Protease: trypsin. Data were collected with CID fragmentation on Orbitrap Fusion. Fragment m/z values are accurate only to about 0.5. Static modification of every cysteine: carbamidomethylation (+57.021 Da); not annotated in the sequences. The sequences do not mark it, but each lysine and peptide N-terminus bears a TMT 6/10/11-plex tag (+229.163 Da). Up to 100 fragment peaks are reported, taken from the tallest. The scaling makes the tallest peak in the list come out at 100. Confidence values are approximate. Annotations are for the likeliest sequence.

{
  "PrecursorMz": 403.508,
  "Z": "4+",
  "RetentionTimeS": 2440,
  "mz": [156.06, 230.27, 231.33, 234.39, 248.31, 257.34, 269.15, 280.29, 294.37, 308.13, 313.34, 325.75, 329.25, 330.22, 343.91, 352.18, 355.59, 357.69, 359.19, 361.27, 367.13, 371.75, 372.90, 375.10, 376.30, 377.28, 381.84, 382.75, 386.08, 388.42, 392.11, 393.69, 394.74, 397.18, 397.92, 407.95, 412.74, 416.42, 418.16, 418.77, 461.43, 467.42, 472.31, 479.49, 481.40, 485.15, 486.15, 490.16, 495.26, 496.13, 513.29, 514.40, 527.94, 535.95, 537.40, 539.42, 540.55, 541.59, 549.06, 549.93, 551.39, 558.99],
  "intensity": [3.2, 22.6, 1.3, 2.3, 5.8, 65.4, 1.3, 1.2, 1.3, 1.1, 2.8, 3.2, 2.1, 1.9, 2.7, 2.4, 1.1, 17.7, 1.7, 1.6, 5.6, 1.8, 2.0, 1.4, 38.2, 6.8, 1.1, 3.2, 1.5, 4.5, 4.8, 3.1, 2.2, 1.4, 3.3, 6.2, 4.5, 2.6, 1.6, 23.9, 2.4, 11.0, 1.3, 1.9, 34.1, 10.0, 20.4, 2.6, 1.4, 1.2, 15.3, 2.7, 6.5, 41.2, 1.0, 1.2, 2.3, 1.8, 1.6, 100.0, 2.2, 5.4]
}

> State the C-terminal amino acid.
Lysine, K.

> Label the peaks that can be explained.
376.30 y1+ +K, 513.29 y2+ +H, 257.34 y2++, 481.40 b4++, 549.93 b5++ +H, 377.28 y1+ M+1, 514.40 y2+ M+1

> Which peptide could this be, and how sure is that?
KVQFHHK
Chance of being right: 99%